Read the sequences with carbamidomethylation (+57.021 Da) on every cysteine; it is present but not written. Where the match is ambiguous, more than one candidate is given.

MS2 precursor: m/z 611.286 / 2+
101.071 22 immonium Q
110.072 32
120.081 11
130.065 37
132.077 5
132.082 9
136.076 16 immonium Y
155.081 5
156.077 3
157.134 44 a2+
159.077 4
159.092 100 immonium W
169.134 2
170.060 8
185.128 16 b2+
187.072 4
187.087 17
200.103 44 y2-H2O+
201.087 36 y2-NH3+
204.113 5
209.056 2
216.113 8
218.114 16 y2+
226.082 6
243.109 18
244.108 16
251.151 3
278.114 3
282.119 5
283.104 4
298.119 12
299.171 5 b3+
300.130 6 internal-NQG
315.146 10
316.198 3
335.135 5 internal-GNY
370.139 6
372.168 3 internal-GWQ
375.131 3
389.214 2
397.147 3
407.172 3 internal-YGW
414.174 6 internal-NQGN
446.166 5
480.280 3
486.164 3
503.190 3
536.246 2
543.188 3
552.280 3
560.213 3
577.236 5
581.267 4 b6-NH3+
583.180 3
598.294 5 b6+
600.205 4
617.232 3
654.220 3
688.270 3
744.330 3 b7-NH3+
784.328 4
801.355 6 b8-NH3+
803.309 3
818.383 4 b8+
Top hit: AINQGNYGWQA - high, 99%
Elemental formula: C54H76N16O17
Calculated mass: 1220.5574 Da
Intensity explained: 53%
Bonds covered: 5 of 10
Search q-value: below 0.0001
Species: Homo sapiens
Neutral mass: 1220.557 Da
Residues whose order the peaks leave open: A1-I2, Q4-N6, Y7-G8, Q10-A11

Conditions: The sample analysed here came from Homo sapiens. Label-free quantitative proteomics of microvessels isolated from human brain samples to measure drug-metabolizing enzymes, transporters and other proteins for use in physiologically based pharmacokinetic models. The samples are individual donor brains. Sample conditions: material: brain microvessels; extract: tryptic peptides (FASP). The sample was digested using trypsin. Instrument: Q Exactive HF; fragmentation: HCD.